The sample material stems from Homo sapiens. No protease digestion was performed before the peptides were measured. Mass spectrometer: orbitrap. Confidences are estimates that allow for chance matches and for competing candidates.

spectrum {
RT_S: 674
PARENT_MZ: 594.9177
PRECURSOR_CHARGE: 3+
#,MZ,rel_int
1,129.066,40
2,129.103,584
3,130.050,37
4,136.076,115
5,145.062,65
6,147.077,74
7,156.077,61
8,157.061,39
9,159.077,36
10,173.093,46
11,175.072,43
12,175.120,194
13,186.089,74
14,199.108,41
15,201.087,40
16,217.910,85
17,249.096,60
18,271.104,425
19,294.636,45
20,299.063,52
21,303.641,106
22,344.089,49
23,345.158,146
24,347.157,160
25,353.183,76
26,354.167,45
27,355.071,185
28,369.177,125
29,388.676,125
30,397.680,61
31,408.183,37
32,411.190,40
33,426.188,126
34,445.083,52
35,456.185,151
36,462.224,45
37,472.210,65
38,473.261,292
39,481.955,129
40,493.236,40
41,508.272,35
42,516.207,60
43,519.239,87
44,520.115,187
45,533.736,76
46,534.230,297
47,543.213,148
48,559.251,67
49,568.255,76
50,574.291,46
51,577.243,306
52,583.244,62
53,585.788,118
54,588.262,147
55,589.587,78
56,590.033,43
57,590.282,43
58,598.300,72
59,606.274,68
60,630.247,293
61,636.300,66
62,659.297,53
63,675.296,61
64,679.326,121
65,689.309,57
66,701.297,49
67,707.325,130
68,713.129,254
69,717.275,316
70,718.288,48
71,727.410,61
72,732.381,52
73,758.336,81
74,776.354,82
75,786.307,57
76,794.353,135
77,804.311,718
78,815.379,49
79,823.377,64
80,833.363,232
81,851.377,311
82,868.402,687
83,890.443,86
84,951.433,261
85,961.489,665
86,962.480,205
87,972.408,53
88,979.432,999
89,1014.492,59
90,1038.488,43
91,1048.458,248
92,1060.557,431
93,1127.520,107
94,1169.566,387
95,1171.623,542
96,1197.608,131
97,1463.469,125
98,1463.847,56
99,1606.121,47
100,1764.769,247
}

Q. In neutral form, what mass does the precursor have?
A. With 1.00728 as the proton mass, (m/z − 1.00728) × 3 = 1781.731 Da.

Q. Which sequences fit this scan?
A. [Gln->pyro-Glu]-QGRHGSTSGQSSSSGQHD
Probability: 0.99
Alternatives: none in contention

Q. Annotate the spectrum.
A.
y2 271.10
b6-H2O++ 294.64
b6++ 303.64
b7-H2O++ 345.16
b7++ 354.17
b8-H2O++ 388.68
b8++ 397.68
b9++ 426.19
y4 456.19
b4 462.22
b5 519.24
b11++ 533.74
y5 543.21
b12-H2O++ 568.26
b12++ 577.24
b6-H2O 588.26
b6 606.27
y6 630.25
a7 679.33
b7-H2O 689.31
b7 707.33
y7 717.28
b8-H2O 776.35
y8-H2O 786.31
b8 794.35
y8 804.31
a9 823.38
b9-H2O 833.36
b9 851.38
a10 951.43
b10 979.43
b11-H2O 1048.46